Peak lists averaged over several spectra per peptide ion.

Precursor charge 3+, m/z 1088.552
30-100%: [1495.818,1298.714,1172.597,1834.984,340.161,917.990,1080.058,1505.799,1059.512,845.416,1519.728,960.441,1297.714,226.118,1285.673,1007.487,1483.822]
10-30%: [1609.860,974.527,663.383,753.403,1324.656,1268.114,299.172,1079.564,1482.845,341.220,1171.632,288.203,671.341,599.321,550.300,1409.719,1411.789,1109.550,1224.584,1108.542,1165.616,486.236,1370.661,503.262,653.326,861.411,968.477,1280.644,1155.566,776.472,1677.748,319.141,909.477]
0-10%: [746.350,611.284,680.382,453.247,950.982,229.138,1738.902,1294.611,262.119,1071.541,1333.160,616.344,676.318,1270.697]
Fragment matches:
m/z 1007.487: y8
m/z 1108.542: y9 +T
m/z 1294.611: y10 +W
m/z 1519.728: y12 +PQ
m/z 1109.550: y18²⁺
m/z 1224.584: y20²⁺ +TE
m/z 1268.114: y21²⁺ +S
m/z 1324.656: y22²⁺ +I
m/z 1409.719: y24²⁺ +GI
m/z 299.172: b3 +ALN
m/z 503.262: b5 +FG
m/z 616.344: b6 +I
m/z 486.236: b5-NH3
m/z 599.321: b6-NH3
m/z 319.141: int(NFG)
Plausible peptides:
#1 ALNFGIISTESQQNLKPQWTPFLQDMEK, 0.90
Monoisotopic mass: 3262.6332 Da
Explained intensity: 17%
Bond coverage: 11 of 27
Protein match: Phosphonates-binding periplasmic protein (phnD, P16682)
Taxon: Escherichia coli
Stretches of unproven order: A1-N3, T9-E10, S11-K16, P17-Q18, P21-K28

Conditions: Material from Escherichia coli was analysed. MS2 fragmentation method: HCD.